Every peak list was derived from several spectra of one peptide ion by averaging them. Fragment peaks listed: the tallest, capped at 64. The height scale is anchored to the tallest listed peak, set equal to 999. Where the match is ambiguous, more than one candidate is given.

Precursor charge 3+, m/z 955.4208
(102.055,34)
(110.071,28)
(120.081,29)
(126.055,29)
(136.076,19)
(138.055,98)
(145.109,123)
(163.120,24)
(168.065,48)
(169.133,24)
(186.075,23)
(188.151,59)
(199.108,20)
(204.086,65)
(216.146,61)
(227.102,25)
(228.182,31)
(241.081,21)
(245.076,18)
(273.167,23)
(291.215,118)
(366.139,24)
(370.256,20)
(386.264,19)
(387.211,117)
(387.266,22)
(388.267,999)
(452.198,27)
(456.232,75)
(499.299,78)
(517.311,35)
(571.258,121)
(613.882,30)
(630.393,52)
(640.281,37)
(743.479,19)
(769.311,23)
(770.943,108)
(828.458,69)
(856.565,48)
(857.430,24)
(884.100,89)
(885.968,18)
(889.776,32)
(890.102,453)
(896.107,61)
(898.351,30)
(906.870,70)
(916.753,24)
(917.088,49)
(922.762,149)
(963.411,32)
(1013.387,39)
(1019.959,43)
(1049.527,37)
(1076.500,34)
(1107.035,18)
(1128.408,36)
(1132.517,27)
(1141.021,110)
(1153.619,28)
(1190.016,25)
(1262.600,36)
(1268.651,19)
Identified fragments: {"291.215": "y_1", "388.267": "y_2", "517.311": "y_3", "630.393": "y_4", "743.479": "y_5", "856.565": "y_6", "613.882": "y_9^2+", "770.943": "y_12^2+", "828.458": "y_13^2+", "885.968": "y_14^2+", "216.146": "b_1", "273.167": "b_2", "387.211": "b_3", "370.256": "y_2-H2O", "499.299": "y_3-H2O", "1049.527": "y_17-H3PO4^2+", "1107.035": "y_18-H3PO4^2+", "456.232": "b_4-H3PO4", "571.258": "b_5-H3PO4", "898.351": "b_15-H3PO4^2+", "1190.016": "b_20-H3PO4^2+", "188.151": "a_1", "922.762": "prec-H3PO4^3+", "199.108": "EP-CO internal", "227.102": "EP internal", "245.076": "ED internal", "102.055": "imm(E)", "145.109": "tag ion"}
Candidate peptides:
#1 [+144.1021]-AGNS[+79.9663]DS[+79.9663]EEDDANERVDLILEPK[+144.1021] [confident]
PTMs: an iTRAQ 4-plex tag on the N-terminus, phosphorylation on S4, phosphorylation on S6 and an iTRAQ 4-plex tag on K22
Share of listed intensity explained: 59%
Bond coverage: 13 of 21
Taxon: Mus musculus

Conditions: This sample is of Mus musculus origin. Acquired with HCD fragmentation.